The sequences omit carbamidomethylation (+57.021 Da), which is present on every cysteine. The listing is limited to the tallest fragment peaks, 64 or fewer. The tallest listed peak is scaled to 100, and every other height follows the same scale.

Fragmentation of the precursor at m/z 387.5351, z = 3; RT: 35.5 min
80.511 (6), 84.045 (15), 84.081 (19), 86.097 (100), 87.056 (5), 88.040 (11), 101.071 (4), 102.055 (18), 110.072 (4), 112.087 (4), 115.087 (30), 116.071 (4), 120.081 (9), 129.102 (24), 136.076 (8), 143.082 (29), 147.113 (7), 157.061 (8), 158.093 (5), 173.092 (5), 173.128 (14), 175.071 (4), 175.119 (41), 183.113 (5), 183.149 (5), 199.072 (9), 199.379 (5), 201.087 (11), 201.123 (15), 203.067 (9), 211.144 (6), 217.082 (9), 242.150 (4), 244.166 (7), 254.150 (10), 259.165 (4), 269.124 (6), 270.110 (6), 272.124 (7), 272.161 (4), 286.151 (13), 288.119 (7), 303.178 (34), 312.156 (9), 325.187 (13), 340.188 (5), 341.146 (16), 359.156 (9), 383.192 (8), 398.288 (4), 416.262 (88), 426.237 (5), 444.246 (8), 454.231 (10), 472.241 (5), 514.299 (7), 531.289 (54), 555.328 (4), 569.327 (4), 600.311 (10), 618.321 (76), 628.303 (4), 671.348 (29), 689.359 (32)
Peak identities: 84.045: Imm-E-H2O; 86.097: Imm-L/I; 88.040: Imm-D; 101.071: Imm-Q; 102.055: Imm-E; 112.087: Imm-R-NH3; 115.087: a2; 143.082: b2; 158.093: y1-NH3; 173.092: AE-CO internal; 173.128: SL-CO internal; 175.071: SD-CO internal; 175.119: y1; 183.113: SL-H2O internal; 199.072: ES-H2O internal; 201.087: AE internal; 201.123: SL internal; 203.067: SD internal; 217.082: ES internal; 242.150: LQ internal; 254.150: SLA-H2O internal; 270.110: AES-H2O internal; 272.124: b3; 272.161: SLA internal; 286.151: y2-NH3; 288.119: AES internal; 303.178: y2; 341.146: b4-H2O; 359.156: b4; 416.262: y3; 444.246: a5; 454.231: b5-H2O; 472.241: b5; 531.289: y4; 600.311: y5-H2O; 618.321: y5; 671.348: y6-H2O; 689.359: y6
Candidates, best first:
1) AAESLASDLQR | 0.99
PTMs: none
Chemical formula: C47H81N15O19
Monoisotopic mass: 1159.5833 Da
Precursor mass error: +0.1 ppm
Observed mass: 1159.583 Da
Residues whose order the peaks leave open: none

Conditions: Species sampled: Schistosoma mansoni. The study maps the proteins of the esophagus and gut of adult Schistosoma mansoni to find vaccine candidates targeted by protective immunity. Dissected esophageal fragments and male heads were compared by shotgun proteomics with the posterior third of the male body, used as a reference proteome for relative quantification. For digestion, trypsin was used.